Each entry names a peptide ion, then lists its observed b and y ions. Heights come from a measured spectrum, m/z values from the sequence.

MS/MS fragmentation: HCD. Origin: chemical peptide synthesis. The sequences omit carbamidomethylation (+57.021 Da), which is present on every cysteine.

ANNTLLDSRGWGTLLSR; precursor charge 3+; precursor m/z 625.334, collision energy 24
175.119 0.5 <y1>
186.087 16.9 <b2>
262.151 0.6 <y2>
300.130 4.7 <b3>
375.235 1.6 <y3>
401.178 10.0 <b4>
488.319 1.6 <y4>
493.257 0.7 <b9++>
514.262 6.1 <b5>
523.299 1.4 <y9++>
566.815 30.2 <y10++>
589.367 1.6 <y5>
614.807 1.7 <b11++>
624.328 39.2 <y11++>
627.346 1.5 <b6>
643.318 1.3 <b12++>
646.388 7.7 <y6>
680.870 100.0 <y12++>
737.412 76.4 <y13++>
742.373 1.1 <b7>
787.936 39.6 <y14++>
806.926 0.8 <b15++>
844.958 60.5 <y15++>
889.489 2.0 <y8>
901.979 3.6 <y16++>
1042.528 0.7 <b10>

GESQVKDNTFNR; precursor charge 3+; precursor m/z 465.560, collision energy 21
175.119 0.5 <y1>
187.071 19.4 <b2>
218.619 0.8 <y3++>
269.143 1.1 <y4++>
274.103 2.4 <b3>
289.162 3.5 <y2>
315.166 1.1 <b6++>
326.164 0.1 <y5++>
372.680 0.1 <b7++>
402.162 0.8 <b4>
429.701 0.3 <b8++>
436.230 10.6 <y3>
447.725 7.5 <y7++>
480.225 1.3 <b9++>
497.259 17.3 <y8++>
501.230 1.0 <b5>
537.278 3.5 <y4>
561.289 8.1 <y9++>
604.805 100.0 <y10++>
629.325 0.1 <b6>
651.321 1.5 <y5>
744.352 0.6 <b7>
766.348 2.6 <y6>
858.395 0.8 <b8>
894.443 1.2 <y7>
959.443 0.4 <b9>
993.511 0.7 <y8>

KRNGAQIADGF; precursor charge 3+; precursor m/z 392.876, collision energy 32
166.086 100.0 <y1>
223.108 16.2 <y2>
264.156 3.8 <b5++>
328.185 28.4 <b6++>
384.727 24.2 <b7++>
399.246 3.5 <b3>
420.246 10.9 <b8++>
477.759 7.9 <b9++>
527.305 12.0 <b5>
655.363 56.1 <b6>
768.448 5.6 <b7>

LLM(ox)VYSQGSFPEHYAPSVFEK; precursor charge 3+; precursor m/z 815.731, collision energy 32
147.113 38.4 <y1>
227.175 67.7 <b2>
276.155 24.3 <y2>
374.211 100.0 <b3>
423.224 50.4 <y3>
473.279 17.2 <b4>
522.292 10.1 <y4>
539.272 26.4 <y9++>
609.324 7.2 <y5>
636.343 6.7 <b5>
652.320 36.4 <y11++>
706.377 81.6 <y6>
725.854 17.1 <y12++>
769.370 6.4 <y13++>
777.414 41.9 <y7>
797.880 28.8 <y14++>
861.910 10.9 <y15++>
905.426 42.3 <y16++>
940.477 25.8 <y8>
986.957 39.7 <y17++>
1036.492 16.0 <y18++>
1077.536 16.8 <y9>
1110.009 5.1 <y19++>
1206.579 7.5 <y10>
1303.632 55.3 <y11>
1450.700 10.1 <y12>
1537.732 4.3 <y13>
1594.754 10.0 <y14>
1809.844 3.8 <y16>

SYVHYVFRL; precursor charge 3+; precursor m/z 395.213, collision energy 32
132.102 1.0 <y1>
251.103 3.3 <b2>
288.203 2.1 <y2>
417.735 51.5 <y6++>
435.271 18.2 <y3>
467.269 5.1 <y7++>
487.230 2.5 <b4>
534.340 35.8 <y4>
548.801 1.6 <y8++>
697.403 100.0 <y5>
834.462 18.5 <y6>
933.531 0.8 <y7>

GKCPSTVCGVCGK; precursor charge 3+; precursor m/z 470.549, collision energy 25
147.113 0.8 <y1>
186.124 5.8 <b2>
204.134 3.6 <y2>
260.631 0.8 <y5++>
265.623 0.6 <b5++>
316.147 2.3 <b6++>
340.646 32.1 <y6++>
346.154 5.7 <b3>
364.165 13.7 <y3>
365.681 8.8 <b7++>
390.181 7.2 <y7++>
440.704 0.5 <y8++>
443.207 0.8 <b4>
445.697 3.7 <b8++>
463.233 5.7 <y4>
520.255 46.5 <y5>
530.239 2.9 <b5>
532.747 4.4 <y10++>
603.757 0.7 <b11++>
612.762 5.2 <y11++>
631.287 25.2 <b6>
680.285 100.0 <y6>
730.355 13.0 <b7>
779.354 7.7 <y7>
880.402 1.6 <y8>
947.407 0.6 <b9>

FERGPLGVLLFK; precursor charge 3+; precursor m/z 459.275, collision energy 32
147.113 41.9 <y1>
217.113 2.7 <b3++>
245.624 9.1 <b4++>
260.678 5.2 <y4++>
277.118 2.5 <b2>
294.150 12.1 <b5++>
294.181 100.0 <y2>
350.692 4.1 <b6++>
379.203 4.7 <b7++>
407.265 51.8 <y3>
428.737 2.4 <b8++>
433.219 9.1 <b3>
490.241 43.1 <b4>
520.349 55.4 <y4>
550.353 4.7 <y10++>
587.294 2.7 <b5>
614.874 12.7 <y11++>
619.418 8.7 <y5>
676.439 42.8 <y6>
700.378 17.3 <b6>
757.399 87.0 <b7>
789.523 6.0 <y7>
856.468 23.2 <b8>
969.552 6.1 <b9>
1082.636 3.8 <b10>

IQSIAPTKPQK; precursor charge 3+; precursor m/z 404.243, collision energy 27
147.113 25.7 <y1>
242.150 40.8 <b2>
329.182 13.3 <b3>
349.713 81.2 <y6++>
372.224 31.1 <y3>
385.232 79.4 <y7++>
441.774 9.2 <y8++>
442.266 8.8 <b4>
485.290 100.0 <y9++>
549.319 40.0 <y10++>
601.367 7.9 <y5>
698.420 98.4 <y6>
769.457 54.2 <y7>

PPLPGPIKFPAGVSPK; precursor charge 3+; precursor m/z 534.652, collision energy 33
147.113 21.5 <y1>
195.113 4.8 <b2>
244.166 27.3 <y2>
308.197 13.0 <b3>
328.192 65.0 <y7++>
331.198 18.1 <y3>
401.727 12.2 <y8++>
462.271 24.0 <b5>
474.289 28.1 <b9++>
487.287 14.7 <y5>
558.325 22.7 <y6>
558.334 22.7 <b11++>
559.324 9.4 <b6>
570.842 3.6 <y11++>
599.353 3.0 <y12++>
647.880 46.1 <y13++>
655.377 100.0 <y7>
672.408 41.7 <b7>
704.422 5.0 <y14++>
752.948 15.3 <y15++>
800.503 27.0 <b8>
802.446 28.6 <y8>
930.541 9.3 <y9>
947.571 6.3 <b9>

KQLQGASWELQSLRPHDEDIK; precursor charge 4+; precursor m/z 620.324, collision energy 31
147.113 47.3 <y1>
249.655 3.0 <b4++>
257.161 5.8 <b2>
260.197 85.6 <y2>
278.166 3.4 <b5++>
370.245 6.7 <b3>
375.224 7.8 <y3>
450.240 3.1 <b8++>
498.303 9.1 <b4>
504.266 15.9 <y4>
505.257 8.6 <y8++>
514.762 7.0 <b9++>
555.325 13.6 <b5>
561.799 12.3 <y9++>
589.300 3.9 <y14+++>
605.315 58.4 <y10++>
618.311 3.0 <y15+++>
619.293 5.6 <y5>
626.362 27.7 <b6>
669.344 71.2 <y11++>
713.394 41.3 <b7>
725.886 100.0 <y12++>
741.378 5.5 <y19+++>
790.407 61.8 <y13++>
813.442 7.4 <b14++>
853.405 12.0 <y7>
883.447 18.8 <y14++>
899.473 25.6 <b8>
926.963 19.3 <y15++>
990.992 4.7 <y17++>
1028.516 26.8 <b9>
1209.622 4.8 <y10>

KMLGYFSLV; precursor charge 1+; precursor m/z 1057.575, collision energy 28
373.227 14.0 <b3>
593.312 61.0 <b5>
740.380 71.5 <b6>
827.412 49.9 <b7>
929.480 7.4 <y8>
940.496 100.0 <b8>